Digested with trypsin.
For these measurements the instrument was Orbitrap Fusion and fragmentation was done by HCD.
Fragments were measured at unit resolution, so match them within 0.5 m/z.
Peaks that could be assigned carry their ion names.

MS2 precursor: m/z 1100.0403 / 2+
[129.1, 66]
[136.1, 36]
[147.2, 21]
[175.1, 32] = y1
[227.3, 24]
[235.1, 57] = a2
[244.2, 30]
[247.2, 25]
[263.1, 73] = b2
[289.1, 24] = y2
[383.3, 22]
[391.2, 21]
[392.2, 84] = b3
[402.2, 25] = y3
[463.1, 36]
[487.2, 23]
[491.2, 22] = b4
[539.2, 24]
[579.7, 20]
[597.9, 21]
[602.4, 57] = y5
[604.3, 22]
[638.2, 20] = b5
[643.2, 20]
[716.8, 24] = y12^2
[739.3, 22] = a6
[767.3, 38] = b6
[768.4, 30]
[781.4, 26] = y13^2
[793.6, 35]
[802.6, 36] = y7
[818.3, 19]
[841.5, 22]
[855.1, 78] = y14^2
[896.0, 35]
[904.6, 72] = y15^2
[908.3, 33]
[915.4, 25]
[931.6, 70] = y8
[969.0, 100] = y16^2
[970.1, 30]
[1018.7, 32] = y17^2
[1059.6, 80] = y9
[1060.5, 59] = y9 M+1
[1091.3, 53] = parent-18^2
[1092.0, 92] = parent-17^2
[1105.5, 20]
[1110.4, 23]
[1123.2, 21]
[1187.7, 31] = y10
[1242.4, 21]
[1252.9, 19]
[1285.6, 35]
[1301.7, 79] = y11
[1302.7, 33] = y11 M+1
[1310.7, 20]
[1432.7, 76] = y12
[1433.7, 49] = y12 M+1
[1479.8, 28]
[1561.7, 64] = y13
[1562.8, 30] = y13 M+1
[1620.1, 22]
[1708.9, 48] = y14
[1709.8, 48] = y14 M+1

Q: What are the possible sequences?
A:
1) YVEVFEMNQKEAESLLNR [99%]

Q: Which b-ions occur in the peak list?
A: b2, b3, b4, b5 and b6.

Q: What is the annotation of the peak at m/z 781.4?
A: The peak at m/z 781.4 is the ion y13^2, which here means the last 13 residues (EMNQKEAESLLNR), charge 2+.